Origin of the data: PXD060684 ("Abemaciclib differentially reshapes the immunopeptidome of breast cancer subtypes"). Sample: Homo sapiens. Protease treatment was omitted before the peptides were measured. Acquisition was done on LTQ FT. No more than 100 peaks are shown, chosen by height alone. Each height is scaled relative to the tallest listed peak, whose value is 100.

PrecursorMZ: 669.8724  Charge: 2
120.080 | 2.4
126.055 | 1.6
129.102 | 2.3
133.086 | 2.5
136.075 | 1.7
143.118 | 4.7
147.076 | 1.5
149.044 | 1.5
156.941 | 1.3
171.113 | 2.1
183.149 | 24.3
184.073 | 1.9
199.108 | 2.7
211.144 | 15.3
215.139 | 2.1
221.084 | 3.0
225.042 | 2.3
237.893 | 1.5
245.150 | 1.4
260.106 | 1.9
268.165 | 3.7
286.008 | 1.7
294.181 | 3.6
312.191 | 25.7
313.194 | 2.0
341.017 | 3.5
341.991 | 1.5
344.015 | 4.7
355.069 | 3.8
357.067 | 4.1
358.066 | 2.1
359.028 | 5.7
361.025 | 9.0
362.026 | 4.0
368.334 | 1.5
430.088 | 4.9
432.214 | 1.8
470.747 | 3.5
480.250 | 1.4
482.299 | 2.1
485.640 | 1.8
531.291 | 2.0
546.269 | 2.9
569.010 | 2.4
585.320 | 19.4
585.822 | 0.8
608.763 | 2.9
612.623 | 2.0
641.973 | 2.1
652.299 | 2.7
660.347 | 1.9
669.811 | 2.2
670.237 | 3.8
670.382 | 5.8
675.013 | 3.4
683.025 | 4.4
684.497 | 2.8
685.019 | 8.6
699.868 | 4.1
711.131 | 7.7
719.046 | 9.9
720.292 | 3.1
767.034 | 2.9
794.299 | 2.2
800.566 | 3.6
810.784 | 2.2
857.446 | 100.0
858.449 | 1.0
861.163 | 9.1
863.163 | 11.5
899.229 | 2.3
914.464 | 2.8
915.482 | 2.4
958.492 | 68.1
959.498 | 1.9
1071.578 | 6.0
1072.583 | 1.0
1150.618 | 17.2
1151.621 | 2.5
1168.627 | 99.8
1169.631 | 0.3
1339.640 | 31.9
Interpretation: AVPITPTLNREQ [99%]
Modifications: none; Formula: C58H99N17O19; Precursor mass error: -0.0 ppm; Explained intensity: 62%; Backbone bonds with an ion: 5 of 11; Species: Bos taurus; Observed mass: 1337.730 Da; Residues whose order the peaks leave open: A1-V2, P6-E11
Marked peaks: 143.118 is a2 | 147.076 is y1 | 171.113 is b2 | 183.149 is internal PI-CO | 199.108 is internal TP | 211.144 is internal PI | 215.139 is internal IT | 268.165 is b3 | 294.181 is internal PIT-H2O | 312.191 is internal PIT | 313.194 is internal PIT 13C | 470.747 is y8-H2O++ | 482.299 is b5 | 857.446 is y7 | 858.449 is y7 13C | 958.492 is y8 | 959.498 is y8 13C | 1071.578 is y9 | 1072.583 is y9 13C | 1150.618 is y10-H2O | 1151.621 is y10-H2O 13C | 1168.627 is y10 | 1169.631 is y10 13C